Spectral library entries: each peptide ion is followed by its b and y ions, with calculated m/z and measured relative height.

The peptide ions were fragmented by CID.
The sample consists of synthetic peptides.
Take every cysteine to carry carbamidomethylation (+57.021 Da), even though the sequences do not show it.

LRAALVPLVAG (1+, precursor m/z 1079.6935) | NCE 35
341.23 3 b3
359.23 1 y4
412.27 5 b4
456.28 14 y5
525.35 16 b5
555.35 2 y6
624.42 29 b6
668.43 1 y7
721.47 2 b7
739.47 1 y8
810.51 3 y9
834.56 10 b8
933.62 15 b9
966.61 4 y10
1004.66 100 b10

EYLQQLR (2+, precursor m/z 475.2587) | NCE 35
175.12 24 y1
272.66 6 y4++
288.20 44 y2
293.11 8 b2
329.21 36 y5++
406.20 4 b3
410.74 1 y6++
416.26 100 y3
534.26 2 b4
544.32 67 y4
657.40 20 y5
662.31 2 b5
775.40 2 b6
820.47 1 y6